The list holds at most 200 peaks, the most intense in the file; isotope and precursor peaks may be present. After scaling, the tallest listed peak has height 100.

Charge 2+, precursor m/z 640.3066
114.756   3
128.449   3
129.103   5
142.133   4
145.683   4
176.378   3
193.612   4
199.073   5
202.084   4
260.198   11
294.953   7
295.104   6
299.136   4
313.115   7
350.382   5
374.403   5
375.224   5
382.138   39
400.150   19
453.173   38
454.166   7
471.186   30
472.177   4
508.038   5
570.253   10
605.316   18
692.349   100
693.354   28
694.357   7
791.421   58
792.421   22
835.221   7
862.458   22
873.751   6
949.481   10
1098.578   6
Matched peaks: 129.103 y1-18, 199.073 b2-18, 202.084 int. SN, 260.198 y2, 313.115 b3-18, 375.224 y3, 400.150 b4-18, 471.186 b5-18, 472.177 b5-17, 570.253 b6-18, 605.316 y5, 692.349 y6, 693.354 y6+i, 694.357 y6+2i, 791.421 y7, 792.421 y7+i, 862.458 y8, 949.481 y9
Peptide: ESNSAVSTEDLK (prob. 99%)
Modifications: none | Molecular formula: C51H86N14O24 | Protein: La-related protein 4 (LARP4, Q71RC2) | Protein positions: 109-120 | Taxon: Homo sapiens | Residues the ladder does not order: E1-N3, T8-E9, L11-K12

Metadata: Taxonomy: Homo sapiens. The peptide ions were fragmented by HCD.